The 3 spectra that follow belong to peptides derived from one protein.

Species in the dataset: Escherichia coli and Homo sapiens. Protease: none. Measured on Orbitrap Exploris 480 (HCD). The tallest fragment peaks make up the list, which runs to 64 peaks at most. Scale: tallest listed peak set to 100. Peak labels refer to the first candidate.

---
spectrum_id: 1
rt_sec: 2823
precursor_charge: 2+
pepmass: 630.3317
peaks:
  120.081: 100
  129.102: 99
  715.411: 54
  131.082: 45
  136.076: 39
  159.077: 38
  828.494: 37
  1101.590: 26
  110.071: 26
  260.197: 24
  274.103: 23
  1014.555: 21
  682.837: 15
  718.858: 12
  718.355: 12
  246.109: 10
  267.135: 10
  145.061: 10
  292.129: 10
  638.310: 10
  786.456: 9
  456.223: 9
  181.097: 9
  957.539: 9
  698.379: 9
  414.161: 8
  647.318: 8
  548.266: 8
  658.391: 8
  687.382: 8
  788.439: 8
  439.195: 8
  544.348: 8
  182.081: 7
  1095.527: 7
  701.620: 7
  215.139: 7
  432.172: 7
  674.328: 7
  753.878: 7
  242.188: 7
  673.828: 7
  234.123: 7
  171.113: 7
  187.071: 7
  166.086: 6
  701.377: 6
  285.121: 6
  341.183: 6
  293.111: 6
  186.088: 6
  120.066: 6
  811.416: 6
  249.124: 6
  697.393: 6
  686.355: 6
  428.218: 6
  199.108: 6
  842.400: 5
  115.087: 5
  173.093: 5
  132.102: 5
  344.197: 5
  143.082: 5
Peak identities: y1 +L = 132.10; y2 +K = 260.20; y5 +GNI = 544.35; y6 +N = 658.39; y7 +G = 715.41; y8 +L = 828.49; y9 +E = 957.54; y10 +G = 1014.56; y11 +S = 1101.59; b2 +SA = 159.08; b3 +S = 246.11; b5 +GE = 432.17; y2-H2O = 242.19; y7-NH3 = 698.38; b4-H2O = 285.12; b5-H2O = 414.16; a2 = 131.08; internal-SGE = 274.10
Suggested sequence: SASGELGNGNIKL
Confidence in the match: 99%

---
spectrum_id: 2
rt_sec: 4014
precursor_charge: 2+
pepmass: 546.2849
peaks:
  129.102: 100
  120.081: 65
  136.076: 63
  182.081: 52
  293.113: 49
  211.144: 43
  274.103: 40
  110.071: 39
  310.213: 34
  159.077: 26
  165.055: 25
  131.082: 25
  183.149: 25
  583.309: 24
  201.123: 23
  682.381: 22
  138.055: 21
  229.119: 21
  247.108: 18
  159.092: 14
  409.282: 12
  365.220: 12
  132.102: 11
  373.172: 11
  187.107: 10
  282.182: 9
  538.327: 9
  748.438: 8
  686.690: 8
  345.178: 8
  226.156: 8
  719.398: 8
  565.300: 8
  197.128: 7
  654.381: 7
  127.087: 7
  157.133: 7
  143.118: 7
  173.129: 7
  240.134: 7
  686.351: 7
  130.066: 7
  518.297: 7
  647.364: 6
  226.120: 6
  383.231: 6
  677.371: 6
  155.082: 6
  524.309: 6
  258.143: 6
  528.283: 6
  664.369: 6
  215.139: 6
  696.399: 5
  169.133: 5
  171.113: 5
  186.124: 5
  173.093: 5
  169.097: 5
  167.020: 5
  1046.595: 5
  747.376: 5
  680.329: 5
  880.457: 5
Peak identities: y1 +Y = 182.08; y6 = 719.40; b2 +SA = 159.08; b3 +D = 274.10; b4 +V = 373.17; b6 +PL = 583.31; b7 +V = 682.38; y2-H2O = 293.11; b6-H2O = 565.30; b7-H2O = 664.37; a2 = 131.08; a4 = 345.18; a7 = 654.38; internal-VPL = 310.21; internal-VPLV = 409.28; internal-PLVVE = 538.33; immonium Y = 136.08
Suggested sequence: SADVPLVVEY
Confidence in the match: 99%

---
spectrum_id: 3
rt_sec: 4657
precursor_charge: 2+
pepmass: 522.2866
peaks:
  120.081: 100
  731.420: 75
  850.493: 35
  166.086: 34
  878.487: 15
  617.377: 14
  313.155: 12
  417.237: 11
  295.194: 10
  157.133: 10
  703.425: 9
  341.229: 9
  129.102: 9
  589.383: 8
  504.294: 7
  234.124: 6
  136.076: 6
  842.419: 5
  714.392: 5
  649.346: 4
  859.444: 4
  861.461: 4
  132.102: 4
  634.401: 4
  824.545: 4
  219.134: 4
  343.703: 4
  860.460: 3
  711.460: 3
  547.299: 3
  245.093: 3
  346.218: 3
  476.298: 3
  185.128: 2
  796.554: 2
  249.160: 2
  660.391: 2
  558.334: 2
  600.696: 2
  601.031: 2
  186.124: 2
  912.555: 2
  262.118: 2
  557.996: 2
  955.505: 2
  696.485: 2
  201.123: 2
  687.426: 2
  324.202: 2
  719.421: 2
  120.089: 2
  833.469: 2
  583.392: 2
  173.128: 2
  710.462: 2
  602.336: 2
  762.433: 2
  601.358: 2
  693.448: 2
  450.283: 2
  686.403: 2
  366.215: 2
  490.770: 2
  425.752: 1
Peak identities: y1 +F = 166.09; y2 +F = 313.16; y6 = 859.44; b2 +AL = 185.13; b3 +R = 341.23; b4 +Y = 504.29; b5 +L = 617.38; b6 +N = 731.42; b6^2 = 366.22; b7 +F = 878.49; y6-NH3 = 842.42; y7-NH3 = 955.51; b3-NH3 = 324.20; b6-NH3 = 714.39; b7-NH3 = 861.46; a2 = 157.13; a4 = 476.30; a5 = 589.38; a6 = 703.43; a7 = 850.49; internal-NF-CO = 234.12; internal-NF = 262.12; internal-RYLN = 547.30; immonium F = 120.08; immonium Y = 136.08
Suggested sequence: ALRYLNFF
Confidence in the match: 99%

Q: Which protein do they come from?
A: Proliferating cell nuclear antigen (PCNA, P12004, Homo sapiens).

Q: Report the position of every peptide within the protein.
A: SASGELGNGNIKL (170-182), ALRYLNFF (208-215), SADVPLVVEY (230-239).

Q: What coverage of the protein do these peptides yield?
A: That is 31 of 261 residues, so 12%.